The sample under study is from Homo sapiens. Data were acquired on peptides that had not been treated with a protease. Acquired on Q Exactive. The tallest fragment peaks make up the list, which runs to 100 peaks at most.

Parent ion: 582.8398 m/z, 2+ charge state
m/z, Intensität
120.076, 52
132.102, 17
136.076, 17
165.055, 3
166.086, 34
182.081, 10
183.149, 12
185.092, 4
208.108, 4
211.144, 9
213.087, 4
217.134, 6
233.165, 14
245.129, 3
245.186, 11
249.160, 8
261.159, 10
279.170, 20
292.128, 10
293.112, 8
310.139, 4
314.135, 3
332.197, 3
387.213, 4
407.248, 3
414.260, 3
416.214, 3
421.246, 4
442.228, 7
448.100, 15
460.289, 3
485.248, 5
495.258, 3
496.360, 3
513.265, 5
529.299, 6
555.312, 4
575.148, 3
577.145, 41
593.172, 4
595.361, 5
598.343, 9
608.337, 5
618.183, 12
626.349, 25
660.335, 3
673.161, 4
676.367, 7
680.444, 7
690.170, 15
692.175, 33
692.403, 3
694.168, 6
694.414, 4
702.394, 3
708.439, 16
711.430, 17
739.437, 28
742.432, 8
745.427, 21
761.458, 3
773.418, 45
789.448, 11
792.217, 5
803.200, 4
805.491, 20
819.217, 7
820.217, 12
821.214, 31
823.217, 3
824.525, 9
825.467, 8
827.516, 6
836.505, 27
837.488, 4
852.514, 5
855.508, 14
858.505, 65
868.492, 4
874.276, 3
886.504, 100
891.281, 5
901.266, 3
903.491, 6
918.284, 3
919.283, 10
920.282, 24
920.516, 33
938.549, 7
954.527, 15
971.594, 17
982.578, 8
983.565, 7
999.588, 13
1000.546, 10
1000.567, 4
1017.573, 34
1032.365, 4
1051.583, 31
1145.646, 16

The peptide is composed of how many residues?
The peptide has 10 residues.

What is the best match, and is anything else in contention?
  LPSEKAIFLF, very strong

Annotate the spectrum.
166.086 y1, 183.149 a2, 211.144 b2, 261.159 y2-18, 279.170 y2, 314.135 int PSE, 332.197 int AIF, 416.214 int SEKA, 442.228 int PSEK, 460.289 int KAIF, 513.265 int PSEKA, 555.312 b5, 608.337 b6-18, 626.349 b6, 739.437 b7, 858.505 a8, 868.492 b8-18, 886.504 b8, 954.527 y8, 971.594 a9, 999.588 b9, 1051.583 y9

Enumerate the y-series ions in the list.
y1, y2, y8 and y9.

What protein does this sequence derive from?
Gamma-aminobutyric acid receptor-associated protein-like 2 (GABARAPL2, P60520), residues 70 to 79.

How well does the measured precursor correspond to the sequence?
A theoretical m/z of 582.8368 puts the error at +5.1 ppm.

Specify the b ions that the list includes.
b2, b5, b6, b7, b8 and b9.